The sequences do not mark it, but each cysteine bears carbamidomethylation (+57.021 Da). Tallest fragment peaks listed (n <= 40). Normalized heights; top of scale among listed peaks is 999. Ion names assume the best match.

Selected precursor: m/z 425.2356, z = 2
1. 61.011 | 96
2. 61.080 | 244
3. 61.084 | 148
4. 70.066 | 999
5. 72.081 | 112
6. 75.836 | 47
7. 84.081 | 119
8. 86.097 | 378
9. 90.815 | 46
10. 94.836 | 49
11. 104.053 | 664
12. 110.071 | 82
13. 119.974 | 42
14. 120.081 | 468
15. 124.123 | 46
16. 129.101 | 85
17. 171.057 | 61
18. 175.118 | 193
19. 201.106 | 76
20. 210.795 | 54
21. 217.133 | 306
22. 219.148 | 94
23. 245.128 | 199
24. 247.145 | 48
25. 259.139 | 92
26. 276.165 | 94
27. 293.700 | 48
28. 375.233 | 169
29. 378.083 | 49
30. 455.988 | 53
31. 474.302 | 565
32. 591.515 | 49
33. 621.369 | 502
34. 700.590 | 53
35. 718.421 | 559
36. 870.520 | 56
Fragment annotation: y1 +R = 175.12, y2 +T = 276.17, y3 +V = 375.23, y4 +V = 474.30, y5 +F = 621.37, y6 +P = 718.42, y2-17 = 259.14, a2 = 201.11, internal PF-28 = 217.13, internal FV-28 = 219.15, internal PF = 245.13, internal FV = 247.15, imm. P = 70.07, imm. V = 72.08, imm. M = 104.05, imm. F = 120.08
Putative peptide: MPFVVTR 0.99
Modified residues: none | Formula: C39H64N10O9S | Monoisotopic mass: 848.4578 Da | Source protein: Myosin-9 (Myh9, Q62812) | Position in protein: 1927-1933 | Cleavage: one end was not made by the enzyme | Stretches of unproven order: none

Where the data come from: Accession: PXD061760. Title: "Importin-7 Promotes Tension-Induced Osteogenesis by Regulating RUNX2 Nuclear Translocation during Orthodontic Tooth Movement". Sample from Rattus norvegicus. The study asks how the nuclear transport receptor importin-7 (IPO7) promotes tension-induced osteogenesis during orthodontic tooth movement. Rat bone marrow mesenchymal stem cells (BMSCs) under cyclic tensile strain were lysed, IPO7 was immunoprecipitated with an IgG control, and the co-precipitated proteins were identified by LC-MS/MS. Sample details: material: bone marrow mesenchymal stem cells (lysate); pull-down: IgG control; extract: immunoprecipitate. Enzyme: trypsin. Which instrument? Q Exactive. Charge deconvolution was applied to those fragments whose charge was readable.